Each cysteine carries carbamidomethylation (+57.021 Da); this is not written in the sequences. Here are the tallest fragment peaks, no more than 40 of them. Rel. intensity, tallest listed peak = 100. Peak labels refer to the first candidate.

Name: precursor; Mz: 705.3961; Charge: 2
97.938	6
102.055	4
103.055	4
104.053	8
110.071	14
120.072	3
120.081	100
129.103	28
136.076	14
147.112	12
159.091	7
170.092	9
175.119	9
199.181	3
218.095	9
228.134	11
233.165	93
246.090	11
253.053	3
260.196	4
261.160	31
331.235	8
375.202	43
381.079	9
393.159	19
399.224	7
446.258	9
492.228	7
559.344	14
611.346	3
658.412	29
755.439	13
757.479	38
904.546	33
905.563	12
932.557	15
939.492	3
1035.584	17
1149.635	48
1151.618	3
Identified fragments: [(120.081, "imm F"), (233.165, "a2"), (1149.635, "y10"), (375.202, "b3"), (757.479, "y7"), (904.546, "y8"), (261.160, "b2"), (658.412, "y6"), (129.103, "y1-H2O"), (393.159, "int. NMF"), (1035.584, "y9"), (559.344, "y5"), (147.112, "y1"), (246.090, "int. NM"), (228.134, "int. IN"), (446.258, "y4"), (218.095, "int. NM-CO"), (331.235, "y3"), (104.053, "imm M"), (492.228, "int. NMFV"), (399.224, "int. VLDA"), (260.196, "y2")]
Suggested sequence: FINMFVVLDALK, probability 99%
Calculated monoisotopic mass: 1408.7788 Da
Error: -0.8 ppm
Explained intensity: 81%
Cleavages seen: 10 of 11
Source protein: CYRIA/CYRIB Rac1 binding domain-containing protein (NEMVEDRAFT_v1g242616, A7S3J0)

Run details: Sample source (organism): Nematostella vectensis. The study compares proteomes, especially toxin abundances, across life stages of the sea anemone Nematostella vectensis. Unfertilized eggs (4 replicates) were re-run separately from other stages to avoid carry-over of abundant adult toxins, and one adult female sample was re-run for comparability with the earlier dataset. The peptides result from digestion with trypsin. MS/MS acquired on Q Exactive. These are deconvoluted peaks, so an ion of higher charge, the precursor included, can appear at its 1+ m/z.